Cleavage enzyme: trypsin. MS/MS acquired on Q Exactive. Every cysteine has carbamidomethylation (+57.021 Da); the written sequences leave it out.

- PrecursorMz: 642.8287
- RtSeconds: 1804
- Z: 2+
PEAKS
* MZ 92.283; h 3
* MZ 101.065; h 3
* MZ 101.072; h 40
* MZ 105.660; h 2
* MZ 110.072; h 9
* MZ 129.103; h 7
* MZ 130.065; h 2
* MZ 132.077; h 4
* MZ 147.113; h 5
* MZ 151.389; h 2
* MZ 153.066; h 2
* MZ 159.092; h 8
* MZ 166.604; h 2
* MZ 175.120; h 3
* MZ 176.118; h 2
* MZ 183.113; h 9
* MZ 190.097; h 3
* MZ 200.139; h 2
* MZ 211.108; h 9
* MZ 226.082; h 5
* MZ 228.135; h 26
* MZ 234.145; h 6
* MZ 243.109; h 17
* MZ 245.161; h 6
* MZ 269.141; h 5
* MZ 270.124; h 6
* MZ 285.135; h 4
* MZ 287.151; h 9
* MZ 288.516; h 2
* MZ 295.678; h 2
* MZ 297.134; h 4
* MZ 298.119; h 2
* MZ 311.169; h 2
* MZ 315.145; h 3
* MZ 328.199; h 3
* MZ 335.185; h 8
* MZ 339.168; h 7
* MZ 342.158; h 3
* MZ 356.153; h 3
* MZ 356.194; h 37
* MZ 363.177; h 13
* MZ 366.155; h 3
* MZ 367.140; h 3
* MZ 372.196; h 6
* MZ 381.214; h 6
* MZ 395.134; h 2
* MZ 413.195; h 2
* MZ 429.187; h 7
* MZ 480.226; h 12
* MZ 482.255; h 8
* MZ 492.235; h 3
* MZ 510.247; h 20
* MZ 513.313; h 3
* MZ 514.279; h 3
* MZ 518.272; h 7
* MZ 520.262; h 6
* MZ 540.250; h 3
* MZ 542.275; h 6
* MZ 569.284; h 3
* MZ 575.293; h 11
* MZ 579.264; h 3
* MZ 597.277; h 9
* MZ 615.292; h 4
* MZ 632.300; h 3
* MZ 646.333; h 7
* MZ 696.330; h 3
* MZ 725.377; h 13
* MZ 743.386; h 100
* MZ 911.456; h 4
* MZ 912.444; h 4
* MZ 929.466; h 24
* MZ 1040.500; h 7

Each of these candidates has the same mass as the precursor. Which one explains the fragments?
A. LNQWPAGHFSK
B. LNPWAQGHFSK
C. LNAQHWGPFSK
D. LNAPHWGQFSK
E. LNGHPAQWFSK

A: LNQWPAGHFSK. Ion types: b and y; matched: 12 for A, 6 for B, 4 for C, 4 for D and 4 for E.

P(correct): 0.99
Identified fragments: 101.072 immonium Q, 110.072 immonium H, 129.103 y1-H2O, 147.113 y1, 159.092 immonium W, 200.139 a2, 211.108 b2-NH3, 228.135 b2, 234.145 y2, 243.109 internal-NQ, 285.135 internal-HF, 287.151 internal-QW-CO, 315.145 internal-QW, 328.199 a3, 339.168 b3-NH3, 342.158 internal-GHF, 356.194 b3, 363.177 internal-PAGH, 372.196 y7²⁺, 381.214 y3, 413.195 internal-AGHF, 429.187 internal-NQW, 510.247 internal-PAGHF, 514.279 a4, 518.272 y4, 520.262 y9-H2O²⁺, 542.275 b4, 575.293 y5, 597.277 internal-PAGHFS, 646.333 y6, 725.377 y7-H2O, 743.386 y7, 911.456 y8-H2O, 912.444 y8-NH3, 929.466 y8, 1040.500 y9-NH3